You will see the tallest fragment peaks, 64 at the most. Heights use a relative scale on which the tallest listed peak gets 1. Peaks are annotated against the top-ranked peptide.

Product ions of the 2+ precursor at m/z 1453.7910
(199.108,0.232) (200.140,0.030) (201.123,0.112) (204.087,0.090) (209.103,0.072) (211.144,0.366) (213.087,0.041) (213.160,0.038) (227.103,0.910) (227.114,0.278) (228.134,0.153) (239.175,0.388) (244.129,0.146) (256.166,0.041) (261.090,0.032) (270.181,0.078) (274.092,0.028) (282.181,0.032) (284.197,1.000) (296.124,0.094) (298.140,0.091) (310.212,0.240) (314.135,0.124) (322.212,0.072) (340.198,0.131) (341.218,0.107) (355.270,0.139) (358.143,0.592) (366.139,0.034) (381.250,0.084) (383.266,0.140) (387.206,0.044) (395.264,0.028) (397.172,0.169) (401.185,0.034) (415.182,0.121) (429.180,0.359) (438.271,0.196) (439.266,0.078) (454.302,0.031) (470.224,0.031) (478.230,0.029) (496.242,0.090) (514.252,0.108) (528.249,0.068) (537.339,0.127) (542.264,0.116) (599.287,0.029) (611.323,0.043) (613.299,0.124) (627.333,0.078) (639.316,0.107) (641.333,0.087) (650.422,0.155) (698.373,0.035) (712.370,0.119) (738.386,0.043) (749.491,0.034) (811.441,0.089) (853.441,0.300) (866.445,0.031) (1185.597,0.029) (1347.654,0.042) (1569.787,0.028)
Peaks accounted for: 227.114 y2 +AH | 340.198 y3 +I | 439.266 y4 +V | 853.441 y8 | 1347.654 y12 | 284.197 b3 +LAV | 383.266 b4 +V | 811.441 b8 | 209.103 y2-H2O | 355.270 a4 | 270.181 internal AVV | 282.181 internal APL | 296.124 internal PSE-H2O | 310.212 internal PLV | 314.135 internal PSE | 341.218 internal LVQ | 358.143 internal PEM | 381.250 internal APLV | 415.182 internal PSET | 429.180 internal PEMA | 438.271 internal PLVQ | 514.252 internal PSETV | 537.339 internal PLVQV | 627.333 internal PSETVI | 639.316 internal PEMAPL | 650.422 internal PLVQVL
Shortlist:
#1 LAVVPEMAPLVQVLVYSMLPSETVIAH	50%
#2 another sequence or form	50%
Neutral mass: 2905.567 Da

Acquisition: Sample conditions: organism: Vibrio anguillarum. Digest: trypsin. Data were collected with HCD fragmentation on Q Exactive.